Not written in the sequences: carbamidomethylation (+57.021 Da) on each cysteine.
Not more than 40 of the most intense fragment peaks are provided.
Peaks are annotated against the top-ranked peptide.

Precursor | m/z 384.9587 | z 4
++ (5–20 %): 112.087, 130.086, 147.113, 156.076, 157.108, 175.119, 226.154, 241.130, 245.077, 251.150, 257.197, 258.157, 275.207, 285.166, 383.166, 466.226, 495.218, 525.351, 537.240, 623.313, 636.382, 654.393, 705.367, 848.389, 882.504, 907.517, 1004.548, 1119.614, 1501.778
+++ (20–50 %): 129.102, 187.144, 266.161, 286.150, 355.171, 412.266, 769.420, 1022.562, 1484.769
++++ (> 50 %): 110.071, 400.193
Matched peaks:
ion	m/z
y(1) +K	147.113
y(2) +K	275.207
y(3) +H	412.266
y(4) +I	525.351
y(5) +E	654.393
y(6) +D	769.420
y(7) +L	882.504
b(2) +RE	286.150
b(3) +N	400.193
y(1)-H2O	129.102
y(1)-NH3	130.086
y(2)-H2O	257.197
y(5)-H2O	636.382
y(9)-H2O	1022.562
y(10)-H2O	1119.614
b(3)-NH3	383.166
b(5)-NH3	537.240
a(2)	258.157
DE internal	245.077
IH internal	251.150
HK internal	266.161
DEIH internal	495.218
imm. H	110.071
imm. R-NH3	112.087
Candidates: {"RENPGTLDEIHKK": "secure, 99%"}
Modifications: none | Precursor mass error: +0.1 ppm | Share of listed intensity explained: 73% | Bonds covered: 9 of 12 | Precursor neutral mass: 1535.806 Da | Order taken from the database: R1-E2, P4-T6

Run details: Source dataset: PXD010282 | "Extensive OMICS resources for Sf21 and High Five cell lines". Species listed for the study: Spodoptera frugiperda and Trichoplusia ni. Sample conditions: strain: Sf21; material: cells; extract: tryptic peptides, high pH reversed-phase prefractionated; method: MaxQuant Andromeda peak list, HCD FTMS. The peptides come from proteins digested with trypsin. The peak lists were processed by MaxQuant, which moves fragments of known charge to their 1+ m/z.